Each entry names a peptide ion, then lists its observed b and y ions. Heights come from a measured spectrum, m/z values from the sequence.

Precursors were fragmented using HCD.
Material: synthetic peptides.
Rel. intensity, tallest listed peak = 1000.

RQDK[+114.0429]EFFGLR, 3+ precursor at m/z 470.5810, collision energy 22
492.293  1000 y4
639.361  840 y5
345.224  590 y3
459.725  480 b6²⁺
386.191  410 b5²⁺
771.374  220 b5
400.194  210 b3
533.259  210 b7²⁺
768.404  210 y6
321.670  180 b4²⁺
320.184  140 y5²⁺
505.775  140 y7²⁺
642.332  80 b4
246.650  70 y4²⁺
285.167  70 b2
918.443  70 b6
175.119  50 y1
288.203  40 y2
561.770  30 b8²⁺

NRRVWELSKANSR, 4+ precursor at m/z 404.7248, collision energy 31
447.231  1000 y4
421.225  740 b6²⁺
376.194  700 y3
521.283  540 b8²⁺
585.331  480 b9²⁺
477.767  290 b7²⁺
414.235  270 b10³⁺
262.151  240 y2
175.119  110 y1
575.326  110 y5
662.358  90 y6
388.225  80 y7²⁺
331.683  70 y6²⁺
452.746  70 y8²⁺
214.130  50 b3²⁺
288.167  50 y5²⁺
356.704  50 b5²⁺
449.249  40 y11³⁺
620.849  40 b10²⁺
452.249  30 b11³⁺
224.119  20 y4²⁺
397.216  20 y10³⁺
545.786  20 y9²⁺
775.442  20 y7

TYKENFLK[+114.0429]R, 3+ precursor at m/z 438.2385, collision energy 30
417.257  1000 y2
530.341  620 y3
524.799  610 y7²⁺
606.330  290 y8²⁺
175.119  240 y1
920.495  240 y6
636.299  190 b5
677.409  170 y4
791.452  160 y5
783.367  120 b6
265.118  100 b2
522.256  80 b4
569.798  50 b8²⁺
339.208  40 y4²⁺
265.674  30 y3²⁺
393.213  30 b3
318.653  20 b5²⁺
392.187  20 b6²⁺

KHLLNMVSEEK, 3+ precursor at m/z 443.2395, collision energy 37
492.230  1000 y4
276.155  530 y2
147.113  380 y1
591.298  360 y5
266.161  210 b2
379.245  210 b3
492.329  150 b4
606.372  130 b5
737.413  130 b6
405.198  70 y3
722.339  70 y6
303.690  30 b5²⁺
836.382  20 y7

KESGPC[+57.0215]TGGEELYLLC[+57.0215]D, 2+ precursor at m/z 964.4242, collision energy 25
294.075  1000 y2
407.159  420 y3
761.348  420 b14²⁺
704.806  290 b13²⁺
817.890  220 b15²⁺
520.244  170 y4
1245.542  130 b12
897.906  120 b16²⁺
1408.605  110 b13
683.307  100 y5
623.274  80 b12²⁺
1521.689  80 b14
760.329  60 b7
659.282  50 b6
1132.458  50 b11
1003.415  40 b10
1634.773  40 b15
345.177  20 b3
402.198  20 b4
566.732  20 b11²⁺
796.391  20 y6
817.351  20 b8
874.372  10 b9

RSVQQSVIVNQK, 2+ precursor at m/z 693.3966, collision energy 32
898.510  1000 b8
997.579  850 b9
785.426  660 b7
389.214  530 y3
1111.622  530 b10
488.283  260 y4
147.113  210 y1
275.171  210 y2
1239.680  190 b11
471.267  180 b4
449.759  160 b8²⁺
686.358  140 b6
601.367  120 y5
393.217  110 b7²⁺
599.326  100 b5
620.344  90 b11²⁺
343.683  60 b6²⁺
499.293  40 b9²⁺
700.435  30 y6
787.467  30 y7
343.209  20 b3
915.526  20 y8